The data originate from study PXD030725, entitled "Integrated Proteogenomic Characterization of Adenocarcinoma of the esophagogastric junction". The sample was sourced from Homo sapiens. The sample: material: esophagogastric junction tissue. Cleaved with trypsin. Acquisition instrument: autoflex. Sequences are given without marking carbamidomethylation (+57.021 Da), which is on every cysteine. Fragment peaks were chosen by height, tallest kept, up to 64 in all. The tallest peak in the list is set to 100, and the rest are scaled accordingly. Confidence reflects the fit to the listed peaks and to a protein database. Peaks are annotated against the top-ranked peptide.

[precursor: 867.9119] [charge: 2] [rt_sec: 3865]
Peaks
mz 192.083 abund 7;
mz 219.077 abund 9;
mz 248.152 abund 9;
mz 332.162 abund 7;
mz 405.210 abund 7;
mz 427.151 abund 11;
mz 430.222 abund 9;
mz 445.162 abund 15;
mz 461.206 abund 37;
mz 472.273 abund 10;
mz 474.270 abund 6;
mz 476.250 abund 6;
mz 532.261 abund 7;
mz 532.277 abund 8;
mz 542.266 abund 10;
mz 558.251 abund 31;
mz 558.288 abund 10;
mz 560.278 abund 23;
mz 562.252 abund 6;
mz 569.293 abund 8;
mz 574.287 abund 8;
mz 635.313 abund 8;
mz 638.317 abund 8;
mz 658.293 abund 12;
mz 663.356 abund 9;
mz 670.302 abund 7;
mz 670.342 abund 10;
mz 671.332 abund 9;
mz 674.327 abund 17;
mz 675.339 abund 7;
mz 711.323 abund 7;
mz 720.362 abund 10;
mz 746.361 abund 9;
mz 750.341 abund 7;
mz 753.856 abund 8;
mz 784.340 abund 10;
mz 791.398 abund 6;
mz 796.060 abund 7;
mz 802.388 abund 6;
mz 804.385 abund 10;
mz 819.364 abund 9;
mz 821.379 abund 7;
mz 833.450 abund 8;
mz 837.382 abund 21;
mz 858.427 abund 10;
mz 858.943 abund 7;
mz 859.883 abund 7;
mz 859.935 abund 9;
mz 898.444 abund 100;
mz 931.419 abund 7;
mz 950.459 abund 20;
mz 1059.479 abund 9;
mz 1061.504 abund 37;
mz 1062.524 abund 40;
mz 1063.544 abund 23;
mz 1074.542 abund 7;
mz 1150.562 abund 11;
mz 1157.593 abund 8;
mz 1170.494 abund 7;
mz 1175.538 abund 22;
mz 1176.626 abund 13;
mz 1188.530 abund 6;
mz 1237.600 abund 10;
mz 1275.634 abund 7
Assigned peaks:
670.342 → y6+
898.444 → y8+ +PM
1061.504 → y9+ +Y
1175.538 → y10+ +N
219.077 → b2+ +SM
332.162 → b3+ +L
461.206 → b4+ +E
560.278 → b5+ +V
674.327 → b6+ +N
837.382 → b7+ +Y
542.266 → b5-H2O+
819.364 → b7-H2O+
532.277 → a5+
Proposed peptide: SMLEVNYPMEN(-nh3)GIVR
Probability correct: 0.65
Also possible: none found
Neutral mass: 1733.809 Da